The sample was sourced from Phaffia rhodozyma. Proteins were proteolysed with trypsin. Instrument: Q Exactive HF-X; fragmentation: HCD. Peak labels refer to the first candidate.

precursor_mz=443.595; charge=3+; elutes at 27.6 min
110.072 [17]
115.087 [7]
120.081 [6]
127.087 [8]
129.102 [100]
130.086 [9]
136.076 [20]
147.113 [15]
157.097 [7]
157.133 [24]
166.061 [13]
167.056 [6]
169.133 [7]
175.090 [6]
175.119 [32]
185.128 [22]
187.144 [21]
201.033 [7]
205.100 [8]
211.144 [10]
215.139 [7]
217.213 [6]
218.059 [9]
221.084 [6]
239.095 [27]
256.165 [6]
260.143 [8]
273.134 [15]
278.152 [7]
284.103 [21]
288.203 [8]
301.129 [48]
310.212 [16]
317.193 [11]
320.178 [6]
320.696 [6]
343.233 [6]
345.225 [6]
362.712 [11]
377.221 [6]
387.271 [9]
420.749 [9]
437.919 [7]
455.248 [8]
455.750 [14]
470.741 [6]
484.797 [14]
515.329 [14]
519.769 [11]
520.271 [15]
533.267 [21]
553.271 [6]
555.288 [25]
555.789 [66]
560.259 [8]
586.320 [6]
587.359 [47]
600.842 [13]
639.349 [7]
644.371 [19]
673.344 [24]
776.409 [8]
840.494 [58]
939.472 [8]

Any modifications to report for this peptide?
Negative.

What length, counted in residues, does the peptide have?
Its length is 11 residues.

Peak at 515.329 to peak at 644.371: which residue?
For a gap of 129.042, the match is glutamate (E), with residue mass 129.043.

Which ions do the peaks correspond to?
{"y1+ +R": 175.12, "y2+ +L": 288.20, "y3+ +V": 387.27, "y4+ +Q": 515.33, "y5+ +E": 644.37, "y7+ +PV": 840.49, "y7++": 420.75, "y8++ +K": 484.80, "y10++ +TM": 600.84, "parent-NH3+++": 437.92}

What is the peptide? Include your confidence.
KTMKPVEQVLR, 99%

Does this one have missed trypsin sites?
1; cleavage was missed after K1.

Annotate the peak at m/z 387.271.
You are looking at y3+ at m/z 387.271, which corresponds to the last 3 residues (VLR), charge 1+.